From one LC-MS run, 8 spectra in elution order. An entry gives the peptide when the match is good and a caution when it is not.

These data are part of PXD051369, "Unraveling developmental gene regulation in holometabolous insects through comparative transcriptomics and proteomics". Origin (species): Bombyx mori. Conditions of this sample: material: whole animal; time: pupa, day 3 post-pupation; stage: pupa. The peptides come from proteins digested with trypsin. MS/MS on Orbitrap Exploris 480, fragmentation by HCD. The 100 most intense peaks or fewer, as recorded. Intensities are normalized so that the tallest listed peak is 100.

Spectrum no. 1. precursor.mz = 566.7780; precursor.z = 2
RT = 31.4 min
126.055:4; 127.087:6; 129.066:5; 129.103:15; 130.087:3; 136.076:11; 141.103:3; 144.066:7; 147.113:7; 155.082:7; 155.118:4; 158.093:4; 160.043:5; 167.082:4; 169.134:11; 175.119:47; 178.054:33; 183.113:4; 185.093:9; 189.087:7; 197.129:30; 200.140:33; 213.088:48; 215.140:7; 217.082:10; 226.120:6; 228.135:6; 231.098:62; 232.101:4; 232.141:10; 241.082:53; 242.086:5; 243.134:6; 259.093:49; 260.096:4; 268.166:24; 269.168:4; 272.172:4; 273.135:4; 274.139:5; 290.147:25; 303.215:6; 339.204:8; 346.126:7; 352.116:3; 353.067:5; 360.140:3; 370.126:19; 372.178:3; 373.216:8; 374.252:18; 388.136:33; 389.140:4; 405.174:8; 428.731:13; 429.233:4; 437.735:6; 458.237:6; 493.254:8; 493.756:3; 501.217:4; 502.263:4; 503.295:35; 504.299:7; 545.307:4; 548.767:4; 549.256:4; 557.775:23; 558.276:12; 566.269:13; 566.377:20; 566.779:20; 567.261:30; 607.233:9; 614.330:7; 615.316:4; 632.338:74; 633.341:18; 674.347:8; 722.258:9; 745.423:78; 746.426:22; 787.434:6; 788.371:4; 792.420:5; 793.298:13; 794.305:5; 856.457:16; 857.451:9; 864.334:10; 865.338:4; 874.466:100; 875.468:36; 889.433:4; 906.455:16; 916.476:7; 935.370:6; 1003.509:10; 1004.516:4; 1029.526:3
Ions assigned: 175.119 is y1 +R | 303.215 is y2 +K | 374.252 is y3 +A | 503.295 is y4 +E | 632.338 is y5 +E | 745.423 is y6 +L | 373.216 is y6++ | 874.466 is y7 +E | 437.735 is y7++ | 1003.509 is y8 +E | 502.263 is y8++ | 259.093 is b2 +[Acetyl]-SE | 388.136 is b3 +E | 501.217 is b4 +L | 158.093 is y1-NH3 | 614.330 is y5-H2O | 615.316 is y5-NH3 | 856.457 is y7-H2O | 428.731 is y7-H2O++ | 493.254 is y8-H2O++ | 241.082 is b2-H2O | 370.126 is b3-H2O | 231.098 is a2 | 360.140 is a3 | 557.775 is precursor-H2O++ | 566.779 is precursor++ | 200.140 is internal AK | 215.140 is internal EL-CO | 243.134 is internal EL | 372.178 is internal EEL | 232.101 is a2 isotope | 242.086 is b2-H2O isotope | 260.096 is b2 isotope | 389.140 is b3 isotope | 429.233 is y7-H2O++ isotope | 493.756 is y8-H2O++ isotope | 504.299 is y4 isotope | 558.276 is precursor-H2O++ isotope | 633.341 is y5 isotope | 746.426 is y6 isotope | 875.468 is y7 isotope | 1004.516 is y8 isotope
Plausible peptides: {"[Acetyl]-SEELEEAKR": 0.85}
Formula: C46H77N13O20

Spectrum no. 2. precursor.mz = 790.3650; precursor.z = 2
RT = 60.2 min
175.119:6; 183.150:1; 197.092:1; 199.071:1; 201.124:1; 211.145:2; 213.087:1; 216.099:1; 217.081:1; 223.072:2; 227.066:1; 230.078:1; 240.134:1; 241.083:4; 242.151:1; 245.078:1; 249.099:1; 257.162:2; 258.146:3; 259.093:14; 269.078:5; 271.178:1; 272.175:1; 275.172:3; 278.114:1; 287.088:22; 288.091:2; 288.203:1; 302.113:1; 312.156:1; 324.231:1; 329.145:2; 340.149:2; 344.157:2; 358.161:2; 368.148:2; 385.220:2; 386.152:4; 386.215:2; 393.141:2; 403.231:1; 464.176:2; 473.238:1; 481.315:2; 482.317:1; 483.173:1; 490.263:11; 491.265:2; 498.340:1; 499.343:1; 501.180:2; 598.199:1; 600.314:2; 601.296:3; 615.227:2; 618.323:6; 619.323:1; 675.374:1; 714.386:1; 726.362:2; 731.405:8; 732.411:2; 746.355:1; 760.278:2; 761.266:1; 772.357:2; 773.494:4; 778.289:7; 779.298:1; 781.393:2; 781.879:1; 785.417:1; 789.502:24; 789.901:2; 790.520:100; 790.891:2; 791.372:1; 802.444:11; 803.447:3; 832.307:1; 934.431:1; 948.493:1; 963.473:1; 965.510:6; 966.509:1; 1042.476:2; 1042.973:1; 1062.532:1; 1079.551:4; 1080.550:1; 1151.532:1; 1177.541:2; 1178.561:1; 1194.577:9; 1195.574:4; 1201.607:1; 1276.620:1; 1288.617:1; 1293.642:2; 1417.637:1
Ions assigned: 275.172 is y2 +QK | 403.231 is y3 +Q | 490.263 is y4 +S | 618.323 is y5 +Q | 731.405 is y6 +L | 802.444 is y7 +A | 965.510 is y8 +Y | 1079.551 is y9 +N | 1194.577 is y10 +D | 1293.642 is y11 +V | 287.088 is b2 +[Acetyl]-DE | 386.152 is b3 +V | 501.180 is b4 +D | 615.227 is b5 +N | 778.289 is b6 +Y | 257.162 is y2-H2O | 258.146 is y2-NH3 | 385.220 is y3-H2O | 473.238 is y4-NH3 | 600.314 is y5-H2O | 601.296 is y5-NH3 | 714.386 is y6-NH3 | 785.417 is y7-NH3 | 1062.532 is y9-NH3 | 1177.541 is y10-NH3 | 1276.620 is y11-NH3 | 269.078 is b2-H2O | 368.148 is b3-H2O | 483.173 is b4-H2O | 598.199 is b5-NH3 | 760.278 is b6-H2O | 761.266 is b6-NH3 | 832.307 is b7-NH3 | 259.093 is a2 | 358.161 is a3 | 216.099 is internal QS | 230.078 is internal DN | 242.151 is internal LQ | 278.114 is internal NY | 329.145 is internal VDN | 344.157 is internal QSQ | 393.141 is internal DNY | 464.176 is internal DNYA | 288.091 is b2 isotope | 491.265 is y4 isotope | 619.323 is y5 isotope | 732.411 is y6 isotope | 779.298 is b6 isotope | 803.447 is y7 isotope | 966.509 is y8 isotope | 1080.550 is y9 isotope | 1195.574 is y10 isotope
Plausible peptides: {"[Acetyl]-DEVDNYALQSQQK": 0.60}

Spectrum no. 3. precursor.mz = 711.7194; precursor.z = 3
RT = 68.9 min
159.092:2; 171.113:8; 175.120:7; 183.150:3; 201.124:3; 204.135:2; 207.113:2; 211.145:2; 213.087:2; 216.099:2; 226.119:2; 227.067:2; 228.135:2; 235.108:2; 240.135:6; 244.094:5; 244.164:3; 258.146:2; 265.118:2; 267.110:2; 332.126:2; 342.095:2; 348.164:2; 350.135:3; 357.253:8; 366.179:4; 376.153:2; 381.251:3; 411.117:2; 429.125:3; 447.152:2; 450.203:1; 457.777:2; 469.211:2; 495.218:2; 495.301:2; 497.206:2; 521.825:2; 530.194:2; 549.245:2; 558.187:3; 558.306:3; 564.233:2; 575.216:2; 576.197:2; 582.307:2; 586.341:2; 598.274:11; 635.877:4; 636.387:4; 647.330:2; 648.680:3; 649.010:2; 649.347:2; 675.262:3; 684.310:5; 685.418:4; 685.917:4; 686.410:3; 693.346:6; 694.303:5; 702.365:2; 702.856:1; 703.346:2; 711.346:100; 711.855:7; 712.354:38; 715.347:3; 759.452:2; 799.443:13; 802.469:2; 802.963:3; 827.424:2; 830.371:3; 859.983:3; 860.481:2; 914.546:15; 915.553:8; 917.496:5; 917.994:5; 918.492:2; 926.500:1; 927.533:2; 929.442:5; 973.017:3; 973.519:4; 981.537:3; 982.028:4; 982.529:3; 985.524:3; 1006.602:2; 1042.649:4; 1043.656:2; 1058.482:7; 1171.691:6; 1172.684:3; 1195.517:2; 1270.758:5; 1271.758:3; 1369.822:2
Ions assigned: 357.253 is y3 +PIK | 914.546 is y8 | 457.777 is y8++ | 1042.649 is y9 +K | 521.825 is y9++ | 1171.691 is y10 +E | 586.341 is y10++ | 1270.758 is y11 +V | 635.877 is y11++ | 1369.822 is y12 +V | 685.418 is y12++ | 802.469 is y14++ +SF | 859.983 is y15++ +D | 917.496 is y16++ +D | 981.537 is y17++ +Q | 171.113 is b2 +AV | 973.017 is y17-NH3++ | 332.126 is internal DSF-H2O | 350.135 is internal DSF | 558.306 is internal PQFGK | 685.917 is y12++ isotope | 802.963 is y14++ isotope | 860.481 is y15++ isotope | 915.553 is y8 isotope | 917.994 is y16++ isotope | 918.492 is y16++ 2nd isotope | 973.519 is y17-NH3++ isotope | 1043.656 is y9 isotope | 1172.684 is y10 isotope | 1271.758 is y11 isotope
Plausible peptides: {"AVQDDSFVVEKPQFGKPIK as its M+1 isotope": 0.99}
Formula: C98H154N24O29
Protein: KETTIN (Bmkettin, Q8T103)

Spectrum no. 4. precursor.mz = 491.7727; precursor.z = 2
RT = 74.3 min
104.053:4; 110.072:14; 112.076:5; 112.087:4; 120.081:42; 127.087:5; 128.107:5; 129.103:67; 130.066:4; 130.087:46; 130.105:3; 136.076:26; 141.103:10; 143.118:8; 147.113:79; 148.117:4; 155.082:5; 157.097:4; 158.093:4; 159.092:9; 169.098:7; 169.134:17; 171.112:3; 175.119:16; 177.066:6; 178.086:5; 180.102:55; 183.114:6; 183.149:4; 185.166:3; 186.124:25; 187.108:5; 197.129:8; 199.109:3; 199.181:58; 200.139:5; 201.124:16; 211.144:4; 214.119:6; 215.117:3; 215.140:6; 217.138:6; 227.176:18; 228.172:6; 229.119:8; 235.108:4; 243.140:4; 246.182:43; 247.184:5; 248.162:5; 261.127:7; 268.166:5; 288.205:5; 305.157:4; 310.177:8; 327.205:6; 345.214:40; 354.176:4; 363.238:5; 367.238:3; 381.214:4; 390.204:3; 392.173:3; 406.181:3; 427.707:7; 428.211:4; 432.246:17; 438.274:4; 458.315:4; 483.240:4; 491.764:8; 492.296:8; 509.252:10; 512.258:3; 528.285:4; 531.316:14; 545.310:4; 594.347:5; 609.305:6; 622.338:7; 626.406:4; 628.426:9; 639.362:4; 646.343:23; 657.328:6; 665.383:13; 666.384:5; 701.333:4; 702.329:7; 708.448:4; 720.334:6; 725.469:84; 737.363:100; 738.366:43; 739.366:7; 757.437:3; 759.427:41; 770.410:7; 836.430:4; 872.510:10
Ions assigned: 147.113 is y1 +K | 246.182 is y2 +V | 509.252 is b3 +[Acetyl]-RFY | 622.338 is b4 +L | 737.363 is b5 +D | 836.430 is b6 +V | 129.103 is y1-H2O | 130.087 is y1-NH3 | 228.172 is y2-H2O | 310.177 is y5-H2O++ | 720.334 is b5-NH3 | 112.087 is immonium R-NH3 | 120.081 is immonium F | 136.076 is immonium Y | 130.105 is y1-H2O isotope | 148.117 is y1 isotope | 247.184 is y2 isotope | 738.366 is b5 isotope | 739.366 is b5 2nd isotope
Plausible peptides: {"[Acetyl]-RFYLDVK": 0.70}

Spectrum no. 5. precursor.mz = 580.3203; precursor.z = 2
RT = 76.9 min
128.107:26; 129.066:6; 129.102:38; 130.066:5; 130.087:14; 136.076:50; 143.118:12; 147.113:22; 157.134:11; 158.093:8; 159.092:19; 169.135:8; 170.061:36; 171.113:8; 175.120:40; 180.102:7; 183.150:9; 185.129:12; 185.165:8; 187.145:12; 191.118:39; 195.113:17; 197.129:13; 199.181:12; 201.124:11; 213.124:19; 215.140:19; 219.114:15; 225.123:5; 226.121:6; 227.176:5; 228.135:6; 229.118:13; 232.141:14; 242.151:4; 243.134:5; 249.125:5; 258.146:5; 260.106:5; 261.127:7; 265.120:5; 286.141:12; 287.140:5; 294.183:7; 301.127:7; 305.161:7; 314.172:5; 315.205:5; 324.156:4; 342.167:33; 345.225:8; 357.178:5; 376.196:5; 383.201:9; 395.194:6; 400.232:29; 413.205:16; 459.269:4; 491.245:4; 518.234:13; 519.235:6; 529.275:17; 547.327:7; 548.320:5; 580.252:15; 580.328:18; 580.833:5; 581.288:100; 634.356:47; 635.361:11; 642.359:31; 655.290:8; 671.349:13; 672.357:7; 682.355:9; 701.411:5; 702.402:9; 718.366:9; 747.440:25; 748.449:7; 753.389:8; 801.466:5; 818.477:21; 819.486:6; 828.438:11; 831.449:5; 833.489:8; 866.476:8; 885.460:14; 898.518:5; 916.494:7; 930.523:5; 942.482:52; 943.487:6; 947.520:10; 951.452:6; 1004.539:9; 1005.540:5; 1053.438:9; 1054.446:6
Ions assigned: 175.120 is y1 +R | 547.327 is y5 | 634.356 is y6 +S | 747.440 is y7 +I | 818.477 is y8 +A | 947.520 is y9 +E | 1004.539 is y10 +G | 213.124 is b2 +[Acetyl]-LG | 342.167 is b3 +E | 413.205 is b4 +A | 158.093 is y1-NH3 | 195.113 is b2-H2O | 324.156 is b3-H2O | 395.194 is b4-H2O | 128.107 is a1 | 185.129 is a2 | 314.172 is a3 | 635.361 is y6 isotope | 748.449 is y7 isotope | 819.486 is y8 isotope | 1005.540 is y10 isotope
Plausible peptides: {"[Acetyl]-LGEAISTASIR": 0.80}

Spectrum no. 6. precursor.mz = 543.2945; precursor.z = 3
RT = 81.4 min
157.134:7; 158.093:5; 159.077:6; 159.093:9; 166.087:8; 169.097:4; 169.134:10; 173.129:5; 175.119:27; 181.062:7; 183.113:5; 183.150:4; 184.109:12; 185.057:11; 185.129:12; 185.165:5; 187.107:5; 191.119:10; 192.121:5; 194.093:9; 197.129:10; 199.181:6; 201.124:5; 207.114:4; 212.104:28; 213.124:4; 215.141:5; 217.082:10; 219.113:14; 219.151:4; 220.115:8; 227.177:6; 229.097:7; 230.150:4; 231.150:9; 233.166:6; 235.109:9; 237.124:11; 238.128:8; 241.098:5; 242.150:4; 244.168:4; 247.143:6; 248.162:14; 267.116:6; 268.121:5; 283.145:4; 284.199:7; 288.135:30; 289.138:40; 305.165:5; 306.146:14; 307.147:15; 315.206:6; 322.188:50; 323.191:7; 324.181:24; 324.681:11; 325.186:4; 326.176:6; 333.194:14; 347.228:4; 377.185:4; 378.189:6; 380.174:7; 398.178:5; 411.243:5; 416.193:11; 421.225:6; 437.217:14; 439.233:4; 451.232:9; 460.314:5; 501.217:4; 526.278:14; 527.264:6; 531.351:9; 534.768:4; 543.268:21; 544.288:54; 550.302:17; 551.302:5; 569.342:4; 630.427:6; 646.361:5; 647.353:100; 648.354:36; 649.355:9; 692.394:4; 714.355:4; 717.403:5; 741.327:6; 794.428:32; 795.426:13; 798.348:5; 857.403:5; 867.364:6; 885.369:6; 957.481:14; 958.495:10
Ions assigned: 248.162 is y2 +TK | 347.228 is y3 +V | 460.314 is y4 +L | 531.351 is y5 +A | 630.427 is y6 +V | 692.394 is y14++ | 741.327 is b7 | 798.348 is b8 +G | 885.369 is b9 +S | 230.150 is y2-H2O | 867.364 is b9-H2O | 217.082 is a2
Plausible peptides: {"DEGRPAN[Deamidated]GSLVALVTK": 0.85}
Formula: C69H118N20O25
Protein: Dihydropteridine reductase (101742526, A0A8R2M6A5)

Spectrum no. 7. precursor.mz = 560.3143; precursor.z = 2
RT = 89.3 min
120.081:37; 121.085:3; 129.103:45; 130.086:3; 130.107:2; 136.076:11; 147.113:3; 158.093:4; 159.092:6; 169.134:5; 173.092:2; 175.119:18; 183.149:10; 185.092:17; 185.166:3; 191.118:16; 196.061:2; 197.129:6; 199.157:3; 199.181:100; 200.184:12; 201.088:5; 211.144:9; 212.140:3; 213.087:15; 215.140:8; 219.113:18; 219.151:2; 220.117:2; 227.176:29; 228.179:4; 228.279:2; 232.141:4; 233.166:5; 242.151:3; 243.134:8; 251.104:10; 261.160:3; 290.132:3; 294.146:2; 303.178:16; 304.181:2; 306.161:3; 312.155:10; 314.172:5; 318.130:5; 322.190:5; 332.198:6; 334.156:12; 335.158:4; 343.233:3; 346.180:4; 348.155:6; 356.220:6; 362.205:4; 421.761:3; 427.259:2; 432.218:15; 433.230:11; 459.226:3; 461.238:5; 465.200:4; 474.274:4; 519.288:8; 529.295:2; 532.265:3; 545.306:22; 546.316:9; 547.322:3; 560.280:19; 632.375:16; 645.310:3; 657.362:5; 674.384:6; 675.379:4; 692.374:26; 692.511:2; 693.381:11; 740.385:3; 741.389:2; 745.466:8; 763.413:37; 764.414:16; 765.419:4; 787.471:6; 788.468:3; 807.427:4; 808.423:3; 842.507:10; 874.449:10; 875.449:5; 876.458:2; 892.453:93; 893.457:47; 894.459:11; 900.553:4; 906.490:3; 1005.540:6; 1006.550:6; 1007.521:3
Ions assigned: 175.119 is y1 +R | 232.141 is y2 +G | 303.178 is y3 +A | 432.218 is y4 +E | 545.306 is y5 +L | 692.374 is y6 +F | 763.413 is y7 +A | 892.453 is y8 +E | 1005.540 is y9 +I | 227.176 is b2 +LI | 356.220 is b3 +E | 427.259 is b4 +A | 158.093 is y1-NH3 | 874.449 is y8-H2O | 199.181 is a2 | 173.092 is internal EA-CO | 191.118 is internal AF-CO | 201.088 is internal EA | 215.140 is internal IE-CO | 219.113 is internal AF | 233.166 is internal FL-CO | 243.134 is internal IE | 261.160 is internal FL | 314.172 is internal IEA | 332.198 is internal AFL | 348.155 is internal EAF | 461.238 is internal IEAF | 120.081 is immonium F | 121.085 is immonium F isotope | 200.184 is a2 isotope | 220.117 is internal AF isotope | 228.179 is b2 isotope | 304.181 is y3 isotope | 693.381 is y6 isotope | 764.414 is y7 isotope | 765.419 is y7 2nd isotope | 875.449 is y8-H2O isotope | 876.458 is y8-H2O 2nd isotope | 893.457 is y8 isotope | 894.459 is y8 2nd isotope | 1006.550 is y9 isotope
Plausible peptides: {"LIEAFLEAGR as its M+1 isotope": 0.99}
Formula: C51H83N13O15
Protein: Glucose-methanol-choline oxidoreductase N-terminal domain-containing protein (A0A8R2DMH6)

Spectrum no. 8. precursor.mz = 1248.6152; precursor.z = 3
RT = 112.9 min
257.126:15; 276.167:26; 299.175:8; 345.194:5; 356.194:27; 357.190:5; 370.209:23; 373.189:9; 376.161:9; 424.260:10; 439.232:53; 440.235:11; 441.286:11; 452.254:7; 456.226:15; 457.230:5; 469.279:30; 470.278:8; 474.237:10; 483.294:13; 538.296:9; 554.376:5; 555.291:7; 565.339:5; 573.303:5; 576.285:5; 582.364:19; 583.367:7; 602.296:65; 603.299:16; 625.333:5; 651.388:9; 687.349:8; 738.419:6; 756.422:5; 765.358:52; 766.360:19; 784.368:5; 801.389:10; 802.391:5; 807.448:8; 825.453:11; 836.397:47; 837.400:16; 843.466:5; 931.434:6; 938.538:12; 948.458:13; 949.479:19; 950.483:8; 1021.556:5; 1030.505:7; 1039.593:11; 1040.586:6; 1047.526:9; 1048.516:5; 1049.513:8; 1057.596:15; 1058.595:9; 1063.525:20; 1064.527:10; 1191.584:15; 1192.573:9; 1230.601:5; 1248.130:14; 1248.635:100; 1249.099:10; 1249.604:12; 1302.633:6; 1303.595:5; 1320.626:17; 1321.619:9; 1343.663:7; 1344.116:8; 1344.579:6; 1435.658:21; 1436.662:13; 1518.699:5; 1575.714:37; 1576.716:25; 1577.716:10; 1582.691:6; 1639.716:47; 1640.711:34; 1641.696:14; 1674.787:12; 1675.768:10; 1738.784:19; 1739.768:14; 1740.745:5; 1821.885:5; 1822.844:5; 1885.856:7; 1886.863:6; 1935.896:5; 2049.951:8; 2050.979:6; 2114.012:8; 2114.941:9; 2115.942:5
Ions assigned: 276.167 is y2 +TR | 439.232 is y3 +Y | 602.296 is y4 +Y | 765.358 is y5 +Y | 836.397 is y6 +A | 949.479 is y7 +L | 1063.525 is y8 +N | 1191.584 is y9 +Q | 1320.626 is y10 +E | 1435.658 is y11 +D | 1582.691 is y12 +M[Oxidation] | 1639.716 is y13 +G | 1738.784 is y14 +V | 1885.856 is y15 +F | 2114.941 is y17 +N[Deamidated]N | 1344.116 is y23++ | 356.194 is b4 | 469.279 is b5 +I | 582.364 is b6 +I | 756.422 is b8 +SS | 843.466 is b9 +S | 1057.596 is b11 +IT | 1303.595 is y10-NH3 | 1518.699 is y12-CH4SO | 1575.714 is y13-CH4SO | 1674.787 is y14-CH4SO | 1935.896 is y16-CH4SO | 452.254 is b5-NH3 | 565.339 is b6-NH3 | 651.388 is b7-H2O | 738.419 is b8-H2O | 825.453 is b9-H2O | 938.538 is b10-H2O | 1039.593 is b11-H2O | 441.286 is a5 | 257.126 is internal AGQ | 299.175 is internal GQI | 370.209 is internal AGQI | 373.189 is internal PGAF | 474.237 is internal PGAFT | 573.303 is internal PGAFTV | 440.235 is y3 isotope | 470.278 is b5 isotope | 583.367 is b6 isotope | 603.299 is y4 isotope | 766.360 is y5 isotope | 837.400 is y6 isotope | 950.483 is y7 isotope | 1058.595 is b11 isotope | 1064.527 is y8 isotope | 1321.619 is y10 isotope | 1436.662 is y11 isotope | 1576.716 is y13-CH4SO isotope | 1577.716 is y13-CH4SO 2nd isotope | 1640.711 is y13 isotope | 1886.863 is y15 isotope | 2115.942 is y17 isotope
Plausible peptides: {"VAGQIISSSITPGAFTVN[Deamidated]NFVGM[Oxidation]DEQNLAYYYTR": 0.45, "VAGQIISSSITPGAFTVNNFVGM[Oxidation]DEQNLAYYYTR as its M+1 isotope": 0.25, "VAGQIISSSITPGAFTVNN[Deamidated]FVGM[Oxidation]DEQNLAYYYTR": 0.15}
Protein: Venom dipeptidyl peptidase 4 (100270778, A0A8R2R648)